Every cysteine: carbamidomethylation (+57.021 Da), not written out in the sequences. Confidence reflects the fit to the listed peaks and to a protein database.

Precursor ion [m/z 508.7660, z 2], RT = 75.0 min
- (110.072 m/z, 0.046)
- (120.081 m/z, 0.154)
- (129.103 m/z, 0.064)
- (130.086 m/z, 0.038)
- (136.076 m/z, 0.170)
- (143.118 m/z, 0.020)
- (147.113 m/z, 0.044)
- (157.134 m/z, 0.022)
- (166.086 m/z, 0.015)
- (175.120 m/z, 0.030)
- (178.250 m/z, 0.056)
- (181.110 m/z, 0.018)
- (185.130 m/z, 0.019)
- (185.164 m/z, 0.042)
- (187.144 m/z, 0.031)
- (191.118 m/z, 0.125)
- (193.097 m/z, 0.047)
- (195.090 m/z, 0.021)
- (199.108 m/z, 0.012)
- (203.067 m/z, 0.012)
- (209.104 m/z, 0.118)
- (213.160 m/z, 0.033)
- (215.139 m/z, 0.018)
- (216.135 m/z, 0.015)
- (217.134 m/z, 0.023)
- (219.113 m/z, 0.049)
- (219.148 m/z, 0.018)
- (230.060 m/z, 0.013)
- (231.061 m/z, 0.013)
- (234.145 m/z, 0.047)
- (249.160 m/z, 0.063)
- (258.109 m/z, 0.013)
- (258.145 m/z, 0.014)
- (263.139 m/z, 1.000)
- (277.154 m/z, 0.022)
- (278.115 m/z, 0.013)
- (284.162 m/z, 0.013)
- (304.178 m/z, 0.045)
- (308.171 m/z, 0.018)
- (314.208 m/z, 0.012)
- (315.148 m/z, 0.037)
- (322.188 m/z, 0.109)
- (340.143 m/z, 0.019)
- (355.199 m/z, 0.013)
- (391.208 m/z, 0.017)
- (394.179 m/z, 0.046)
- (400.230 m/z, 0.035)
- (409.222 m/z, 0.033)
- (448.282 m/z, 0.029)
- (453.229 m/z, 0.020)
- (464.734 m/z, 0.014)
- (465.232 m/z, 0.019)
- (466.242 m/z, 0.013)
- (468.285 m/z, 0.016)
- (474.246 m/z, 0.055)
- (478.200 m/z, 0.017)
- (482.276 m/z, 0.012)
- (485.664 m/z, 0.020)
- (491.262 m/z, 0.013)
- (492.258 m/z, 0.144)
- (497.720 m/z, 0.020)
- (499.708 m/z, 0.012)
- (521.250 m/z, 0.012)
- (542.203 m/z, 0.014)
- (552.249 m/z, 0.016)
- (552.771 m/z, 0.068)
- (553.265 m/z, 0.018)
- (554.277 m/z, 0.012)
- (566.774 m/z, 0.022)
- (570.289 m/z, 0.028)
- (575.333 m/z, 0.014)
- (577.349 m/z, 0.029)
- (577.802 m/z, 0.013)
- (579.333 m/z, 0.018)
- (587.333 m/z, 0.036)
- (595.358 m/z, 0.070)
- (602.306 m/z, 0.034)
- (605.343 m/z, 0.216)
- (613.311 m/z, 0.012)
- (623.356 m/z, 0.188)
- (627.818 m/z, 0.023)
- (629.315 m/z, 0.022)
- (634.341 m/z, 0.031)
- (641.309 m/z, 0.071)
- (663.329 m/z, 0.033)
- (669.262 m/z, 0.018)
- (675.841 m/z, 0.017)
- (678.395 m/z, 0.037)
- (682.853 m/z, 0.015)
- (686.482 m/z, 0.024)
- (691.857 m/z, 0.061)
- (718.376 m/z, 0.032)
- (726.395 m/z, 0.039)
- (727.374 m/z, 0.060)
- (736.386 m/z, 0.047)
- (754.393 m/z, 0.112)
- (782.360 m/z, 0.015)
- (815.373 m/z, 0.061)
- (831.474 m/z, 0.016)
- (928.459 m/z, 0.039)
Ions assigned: 166.09 [y1 +F], 263.14 [y2 +P], 394.18 [y3 +M], 209.10 [b2 +HA], 322.19 [b3 +I], 409.22 [b4 +S], 623.36 [b6 +TI], 754.39 [b7 +M], 304.18 [b3-H2O], 391.21 [b4-H2O], 492.26 [b5-H2O], 605.34 [b6-H2O], 736.39 [b7-H2O], 181.11 [a2], 595.36 [a6], 726.40 [a7], 157.13 [internal-AI-CO], 185.13 [internal-AI], 187.14 [internal-TI-CO], 215.14 [internal-TI], 110.07 [immonium H], 120.08 [immonium F]
What it could be:
#1 HAISTIMPF (high, 99%)
Modified residues: none
Chemical formula: C47H73N11O12S
Monoisotopic mass: 1015.5161 Da
Intensity explained: 52%
Bond coverage: 6 of 8
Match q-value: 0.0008
Cleavage: one end was not made by the enzyme

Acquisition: The specimen is from Moorella thermoacetica ATCC 39073. Experimental condition: strain: ATCC 39073. Proteolytic enzyme: trypsin. Note that the data were acquired on Orbitrap Fusion Lumos with HCD fragmentation.